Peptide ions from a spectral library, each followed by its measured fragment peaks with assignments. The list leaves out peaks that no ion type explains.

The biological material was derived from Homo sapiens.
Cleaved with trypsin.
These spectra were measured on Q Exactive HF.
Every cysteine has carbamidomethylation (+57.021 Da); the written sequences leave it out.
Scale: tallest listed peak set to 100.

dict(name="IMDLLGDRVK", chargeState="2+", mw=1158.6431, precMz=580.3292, ions={104.053: (5, "immonium M"), 129.102: (19, "y1-H2O+"), 130.087: (6, "y1-NH3+"), 147.113: (7, "y1+"), 201.124: (13, "DL-CO internal"), 217.137: (92, "a2+"), 229.118: (12, "DL internal"), 245.132: (23, "b2+"), 247.074: (14, "MD internal"), 342.201: (11, "DLL internal"), 344.211: (4, "y6++"), 360.159: (87, "b3+"), 402.281: (26, "y3+"), 445.246: (7, "a4+"), 458.269: (5, "y8++"), 473.245: (7, "b4+"), 517.310: (4, "y4+"), 523.786: (12, "y9++"), 556.319: (4, "y5-H2O+"), 574.332: (88, "y5+"), 669.398: (4, "y6-H2O+"), 687.414: (73, "y6+"), 800.502: (42, "y7+"), 897.509: (12, "y8-H2O+"), 915.525: (100, "y8+"), 1046.558: (39, "y9+")})
Chance of being right: 0.99

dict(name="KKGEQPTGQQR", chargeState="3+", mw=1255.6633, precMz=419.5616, ions={101.072: (11, "immonium Q"), 102.055: (13, "immonium E"), 112.087: (7, "immonium R-NH3"), 129.103: (77, "b2++"), 159.076: (10, "TG internal"), 175.119: (64, "y1+"), 187.072: (12, "GE internal"), 199.108: (9, "PT internal"), 286.151: (10, "y2-NH3+"), 303.178: (15, "y2+"), 343.682: (31, "y6++"), 425.250: (10, "b4-H2O+"), 431.236: (9, "y3+"), 488.257: (100, "y4+"), 554.294: (11, "b5-NH3+"), 555.784: (13, "y10-H2O++"), 571.310: (11, "b5+"), 589.304: (61, "y5+"), 668.340: (12, "y6-H2O+"), 686.353: (50, "y6+")})
Chance of being right: 0.99

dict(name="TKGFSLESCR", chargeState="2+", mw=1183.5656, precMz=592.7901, ions={120.081: (1, "immonium F"), 158.092: (2, "y1-NH3+"), 175.119: (9, "y1+"), 186.124: (4, "KG internal"), 212.139: (7, "b2-H2O+"), 213.123: (2, "b2-NH3+"), 230.150: (15, "b2+"), 248.068: (1, "SC internal"), 252.134: (1, "b5-H2O++"), 269.160: (5, "b3-H2O+"), 287.171: (4, "b3+"), 292.129: (2, "GFS internal"), 318.123: (2, "y2-NH3+"), 335.148: (1, "y2+"), 405.154: (5, "y3-NH3+"), 406.242: (1, "a4+"), 422.179: (11, "y3+"), 434.242: (1, "b4+"), 542.270: (9, "y9++"), 551.225: (8, "y4+"), 583.784: (1, "precursor-H2O++"), 664.306: (10, "y5+"), 751.340: (28, "y6+"), 898.409: (16, "y7+"), 955.430: (100, "y8+")})
Chance of being right: 0.99

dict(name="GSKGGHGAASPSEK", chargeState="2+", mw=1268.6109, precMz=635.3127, ions={110.072: (11, "immonium H"), 129.102: (100, "y1-H2O+"), 130.086: (16, "y1-NH3+"), 147.113: (40, "y1+"), 363.185: (13, "y3+"), 387.195: (12, "b5+"), 442.225: (11, "y9++"), 460.240: (58, "y4+"), 524.258: (14, "b6+"), 547.269: (15, "y5+"), 618.309: (15, "y6+"), 626.310: (39, "precursor-H2O++"), 746.365: (49, "y8+"), 810.373: (17, "b10+"), 997.461: (15, "y11+")})
Chance of being right: 0.99